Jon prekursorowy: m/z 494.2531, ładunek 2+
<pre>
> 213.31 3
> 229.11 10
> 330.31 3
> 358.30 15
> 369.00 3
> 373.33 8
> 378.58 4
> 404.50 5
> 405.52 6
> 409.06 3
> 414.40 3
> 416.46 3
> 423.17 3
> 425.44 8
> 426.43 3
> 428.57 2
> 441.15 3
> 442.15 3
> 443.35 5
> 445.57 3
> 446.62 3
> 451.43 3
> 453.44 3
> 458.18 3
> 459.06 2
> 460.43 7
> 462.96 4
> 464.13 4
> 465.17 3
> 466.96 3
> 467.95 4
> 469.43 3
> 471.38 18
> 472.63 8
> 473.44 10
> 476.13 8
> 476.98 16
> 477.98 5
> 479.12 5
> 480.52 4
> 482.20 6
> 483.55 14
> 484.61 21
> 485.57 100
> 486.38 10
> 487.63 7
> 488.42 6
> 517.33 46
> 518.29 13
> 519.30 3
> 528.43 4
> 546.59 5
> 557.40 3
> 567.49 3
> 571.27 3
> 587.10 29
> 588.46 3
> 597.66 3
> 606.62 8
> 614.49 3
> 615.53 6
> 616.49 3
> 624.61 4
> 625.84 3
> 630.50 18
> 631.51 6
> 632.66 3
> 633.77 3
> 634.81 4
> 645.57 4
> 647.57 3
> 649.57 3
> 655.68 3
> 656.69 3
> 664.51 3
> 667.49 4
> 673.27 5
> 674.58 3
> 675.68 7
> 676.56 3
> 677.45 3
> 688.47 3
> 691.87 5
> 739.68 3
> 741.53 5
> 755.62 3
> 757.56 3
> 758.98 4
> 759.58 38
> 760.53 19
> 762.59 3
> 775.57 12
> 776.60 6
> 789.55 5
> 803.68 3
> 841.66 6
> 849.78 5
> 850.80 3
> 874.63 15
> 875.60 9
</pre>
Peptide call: IDEIGSPEK
Est. probability: 99%
Alternatives: none close
Chemical formula: C42H70N10O17; Calculated mass: 986.4920 Da; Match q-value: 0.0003; Order not shown by the fragments: P7-E8
Fragment matches: 229.11 b2; 330.31 a3; 358.30 b3; 373.33 y3; 460.43 y4; 471.38 b4; 485.57 p-H2O++; 517.33 y5; 518.29 y5 M+1; 528.43 b5; 615.53 b6; 616.49 b6 M+1; 630.50 y6; 631.51 y6 M+1; 741.53 y7-H2O; 759.58 y7; 760.53 y7 M+1; 841.66 b8; 874.63 y8; 875.60 y8 M+1

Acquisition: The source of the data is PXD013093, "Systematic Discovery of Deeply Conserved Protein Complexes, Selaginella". The material is from Selaginella moellendorffii. Sample conditions: run type: fraction series; material: green tissue; extract: native protein extract, size exclusion chromatography; fraction: SEC fraction 06. enzyme=trypsin. The instrument used was Orbitrap Fusion Lumos. Fragments were measured at unit resolution, so match them within 0.5 m/z.